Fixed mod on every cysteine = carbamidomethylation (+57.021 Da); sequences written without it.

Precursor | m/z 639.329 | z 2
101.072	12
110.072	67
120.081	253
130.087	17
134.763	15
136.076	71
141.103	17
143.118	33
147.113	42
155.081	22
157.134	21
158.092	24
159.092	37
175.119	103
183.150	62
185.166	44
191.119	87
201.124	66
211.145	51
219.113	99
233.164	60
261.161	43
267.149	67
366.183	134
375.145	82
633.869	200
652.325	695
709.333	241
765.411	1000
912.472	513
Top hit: AFFFIFLCGR - 99%
Modifications: only the fixed ones
Share of listed intensity explained: 74%
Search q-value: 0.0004
From protein: TLC domain-containing protein (BN1205_012750, A0A0F7UN74)
Residues: 354-363
Observed mass: 1276.643 Da
Order taken from the database: A1-F2, F6-G9
Labelled peaks:
101.072	12 <n/a>
110.072	67 <n/a>
120.081	253 <Imm-F>
130.087	17 <n/a>
134.763	15 <n/a>
136.076	71 <n/a>
141.103	17 <n/a>
143.118	33 <n/a>
147.113	42 <n/a>
155.081	22 <n/a>
157.134	21 <n/a>
158.092	24 <y1-NH3>
159.092	37 <n/a>
175.119	103 <y1>
183.150	62 <n/a>
185.166	44 <n/a>
191.119	87 <a2>
201.124	66 <n/a>
211.145	51 <n/a>
219.113	99 <b2>
233.164	60 <internal-FI-CO>
261.161	43 <internal-FI>
267.149	67 <n/a>
366.183	134 <b3>
375.145	82 <y3-NH3>
633.869	200 <n/a>
652.325	695 <y5>
709.333	241 <n/a>
765.411	1000 <y6>
912.472	513 <y7>

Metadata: Organisms in this study: Homo sapiens and Toxoplasma gondii RH. Sample details: strain: RH AP2XII-1 mAID / AP2XI-2 mAID; material: infected human foreskin fibroblast cells; genotype: AP2XII-1 and AP2XI-2 conditional double knockdown (auxin-inducible degron); treatment: indole-3-acetic acid (AP2 depletion); time: 48 h; medium: DMEM with 10% fetal bovine serum. Digestion enzyme: trypsin. Instrument = Q Exactive HF.